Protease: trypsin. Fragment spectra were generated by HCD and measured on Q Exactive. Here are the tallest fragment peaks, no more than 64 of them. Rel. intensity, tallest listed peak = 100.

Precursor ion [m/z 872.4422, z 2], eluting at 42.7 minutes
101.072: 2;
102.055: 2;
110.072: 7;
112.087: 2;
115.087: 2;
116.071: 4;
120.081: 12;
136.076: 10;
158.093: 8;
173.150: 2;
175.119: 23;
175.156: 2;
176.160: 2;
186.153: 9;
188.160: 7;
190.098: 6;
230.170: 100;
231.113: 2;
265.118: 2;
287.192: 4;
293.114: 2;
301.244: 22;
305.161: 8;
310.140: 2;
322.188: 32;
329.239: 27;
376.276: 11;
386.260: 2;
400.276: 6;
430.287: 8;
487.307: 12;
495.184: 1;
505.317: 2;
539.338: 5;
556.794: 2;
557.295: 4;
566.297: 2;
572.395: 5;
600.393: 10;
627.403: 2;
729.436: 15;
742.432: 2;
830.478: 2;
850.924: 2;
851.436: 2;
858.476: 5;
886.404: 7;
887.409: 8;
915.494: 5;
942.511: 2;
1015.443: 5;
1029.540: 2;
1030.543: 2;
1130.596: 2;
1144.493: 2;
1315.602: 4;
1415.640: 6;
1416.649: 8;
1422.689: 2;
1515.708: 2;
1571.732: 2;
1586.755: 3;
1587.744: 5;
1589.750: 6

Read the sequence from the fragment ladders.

Since the precursor at m/z 872.4422 has charge 2+, its neutral mass is 1742.870 Da.

y series, read from the C-terminus, starting from water plus a proton (19.018):
y1 175.119: +156.101 = R
y2 322.188: +147.069 = F
y? 886.404: +564.216 = an unassigned stretch
y? 1015.443: +129.039 = E
y? 1144.493: +129.050 = maybe E
y? 1415.640: +271.147 = possibly D + R (order not shown)
Mass difference, last y ion to MH+: 328.24 = V with the terminal +229.16

b series, N-terminal residue first, counted from a proton (1.007):
b1 329.239: +328.232 = V with the terminal +229.16
b2 430.287: +101.048 = T
b3 487.307: +57.020 = G
b4 600.393: +113.086 = L/I
b5 729.436: +129.043 = maybe E
b6 858.476: +129.040 = E
b7 915.494: +57.018 = G
b8 1029.540: +114.046 = N
b9 1130.596: +101.056 = T
b11 1422.689: +292.093 = possibly E + Y (order not shown)
From the end of the b ladder to the whole peptide (MH+, less water): 303.18 = possibly F + R (order not shown)

What the steps support is (tmt)-VTGL(129.043 Da)EGNT(292.093 Da)FR; they leave the rest open. Any L could be I.

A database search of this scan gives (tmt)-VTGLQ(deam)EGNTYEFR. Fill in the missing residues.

129.043: Q(deam), 129.043 by calculation
292.093: YE, 292.106 by calculation
The whole peptide comes to 1742.868 Da, against 1742.870 measured.

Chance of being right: 99%
Ions assigned: 175.119 y1 | 322.188 y2 | 886.404 y7 | 1015.443 y8 | 1144.493 y9 | 1415.640 y12 | 329.239 b1 | 430.287 b2 | 487.307 b3 | 600.393 b4 | 729.436 b5 | 858.476 b6 | 915.494 b7 | 1029.540 b8 | 1130.596 b9 | 1422.689 b11 | 158.093 y1-NH3 | 305.161 y2-NH3 | 301.244 a1 | 572.395 a4 | 830.478 a6 | 265.118 int(TY) | 293.114 int(YE) | 102.055 immonium E | 112.087 immonium R-NH3 | 120.081 immonium F | 136.076 immonium Y | 230.170 cleaved tag | 1030.543 b8 M+1 | 1416.649 y12 M+1